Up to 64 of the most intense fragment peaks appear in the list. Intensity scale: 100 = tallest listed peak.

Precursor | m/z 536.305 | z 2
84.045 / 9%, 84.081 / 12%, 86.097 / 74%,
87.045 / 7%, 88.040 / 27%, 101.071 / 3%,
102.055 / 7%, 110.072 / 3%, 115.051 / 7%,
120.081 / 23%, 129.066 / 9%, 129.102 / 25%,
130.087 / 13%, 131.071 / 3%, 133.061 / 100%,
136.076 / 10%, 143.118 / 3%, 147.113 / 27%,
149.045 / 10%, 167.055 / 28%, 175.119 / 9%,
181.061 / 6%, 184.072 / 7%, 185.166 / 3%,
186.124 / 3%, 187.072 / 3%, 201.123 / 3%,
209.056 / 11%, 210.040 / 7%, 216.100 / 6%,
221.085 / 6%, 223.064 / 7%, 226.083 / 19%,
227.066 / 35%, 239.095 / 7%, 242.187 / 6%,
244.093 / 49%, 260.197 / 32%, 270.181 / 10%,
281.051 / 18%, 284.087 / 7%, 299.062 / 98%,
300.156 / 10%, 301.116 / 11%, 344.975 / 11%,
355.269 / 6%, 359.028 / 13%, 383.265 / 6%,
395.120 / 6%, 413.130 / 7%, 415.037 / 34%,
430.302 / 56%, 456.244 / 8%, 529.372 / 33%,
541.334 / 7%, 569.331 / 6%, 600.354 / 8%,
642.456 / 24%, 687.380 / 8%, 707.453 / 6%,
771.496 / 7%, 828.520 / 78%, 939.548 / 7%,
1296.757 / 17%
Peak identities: 147.113: y1 +K, 260.197: y2 +L, 430.302: y4 +GI, 529.372: y5 +V, 642.456: y6 +L, 771.496: y7 +E, 828.520: y8 +G, 244.093: b2 +DQ, 301.116: b3 +G, 129.102: y1-H2O, 130.087: y1-NH3, 242.187: y2-H2O, 355.269: y3-H2O, 939.548: y9-NH3, 226.083: b2-H2O, 227.066: b2-NH3, 284.087: b3-NH3, 413.130: b4-NH3, 88.040: a1, 216.100: a2, 187.072: GE internal, 270.181: LVG internal, 300.156: GEL internal, 383.265: LVGI internal, 84.045: immonium E-H2O, 84.081: immonium K-NH3, 86.097: immonium L/I, 101.071: immonium Q, 102.055: immonium E
Peptide: DQGELVGILK, 99%
Calculated monoisotopic mass: 1070.5972 Da; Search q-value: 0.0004; Species: Verticillium dahliae; Precursor neutral mass: 1070.595 Da

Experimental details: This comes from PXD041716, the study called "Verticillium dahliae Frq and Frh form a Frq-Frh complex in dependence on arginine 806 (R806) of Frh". Sample: Verticillium dahliae JR2. Conditions of this sample: strain: JR2; material: mycelium; medium: simulated xylem medium; time: 2 days; extract: GFP pull-down eluate. Digestion was done with trypsin. Spectrometer: Q Exactive HF. These are deconvoluted peaks, so an ion of higher charge, the precursor included, can appear at its 1+ m/z.